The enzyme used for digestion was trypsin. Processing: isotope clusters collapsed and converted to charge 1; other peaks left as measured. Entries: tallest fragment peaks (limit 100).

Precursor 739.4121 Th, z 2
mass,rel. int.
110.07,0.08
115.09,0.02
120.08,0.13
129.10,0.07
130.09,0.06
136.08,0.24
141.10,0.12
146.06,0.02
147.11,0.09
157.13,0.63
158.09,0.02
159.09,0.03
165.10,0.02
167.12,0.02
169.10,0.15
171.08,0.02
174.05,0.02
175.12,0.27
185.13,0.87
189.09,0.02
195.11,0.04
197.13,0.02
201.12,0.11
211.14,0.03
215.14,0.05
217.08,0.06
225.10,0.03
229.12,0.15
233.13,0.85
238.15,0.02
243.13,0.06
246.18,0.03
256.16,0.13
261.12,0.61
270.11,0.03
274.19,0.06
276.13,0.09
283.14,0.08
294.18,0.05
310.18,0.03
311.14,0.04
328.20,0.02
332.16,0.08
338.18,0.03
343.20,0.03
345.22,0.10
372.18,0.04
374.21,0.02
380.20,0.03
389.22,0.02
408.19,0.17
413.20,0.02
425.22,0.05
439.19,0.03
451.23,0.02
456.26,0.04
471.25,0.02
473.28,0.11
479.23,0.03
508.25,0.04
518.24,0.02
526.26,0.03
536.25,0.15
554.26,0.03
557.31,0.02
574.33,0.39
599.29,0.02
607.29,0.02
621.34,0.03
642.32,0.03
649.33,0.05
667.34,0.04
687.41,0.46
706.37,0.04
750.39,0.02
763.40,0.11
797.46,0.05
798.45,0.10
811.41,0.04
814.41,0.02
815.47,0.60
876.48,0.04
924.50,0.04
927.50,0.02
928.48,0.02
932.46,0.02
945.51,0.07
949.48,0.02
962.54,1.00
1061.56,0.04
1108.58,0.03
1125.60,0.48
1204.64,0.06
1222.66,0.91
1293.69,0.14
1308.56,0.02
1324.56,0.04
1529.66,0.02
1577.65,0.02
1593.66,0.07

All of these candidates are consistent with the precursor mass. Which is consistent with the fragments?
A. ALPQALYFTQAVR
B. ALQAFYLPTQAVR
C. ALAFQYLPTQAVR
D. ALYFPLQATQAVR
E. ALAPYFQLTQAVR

Option E.

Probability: 0.99
Peak annotations: 962.54 (y(8)); 1222.66 (y(10)); 185.13 (b(2)); 233.13 (internal-PY-CO); 157.13 (a(2)); 261.12 (internal-PY); 815.47 (y(7)); 1125.60 (y(9)); 687.41 (y(6)); 574.33 (y(5)); 175.12 (y(1)); 136.08 (immonium Y); 408.19 (internal-PYF); 536.25 (internal-PYFQ); 169.10 (internal-AP); 1293.69 (y(11)); 120.08 (immonium F); 256.16 (b(3)); 141.10 (internal-AP-CO); 473.28 (y(4)); 345.22 (y(3)); 798.45 (y(7)-NH3); 276.13 (internal-FQ); 332.16 (internal-APY); 283.14 (internal-YF-CO); 945.51 (y(8)-NH3); 1204.64 (b(11)); 274.19 (y(2)); 649.33 (internal-PYFQL); 215.14 (internal-LT); 797.46 (y(7)-H2O); 311.14 (internal-YF); 456.26 (y(4)-NH3); 479.23 (internal-APYF); 1108.58 (y(9)-NH3); 343.20 (internal-QLT); 439.19 (internal-YFQ); 158.09 (y(1)-NH3); 197.13 (internal-LT-H2O); 238.15 (b(3)-H2O); 389.22 (internal-FQL); 557.31 (y(5)-NH3); 328.20 (y(3)-NH3); 167.12 (b(2)-H2O); 750.39 (internal-PYFQLT)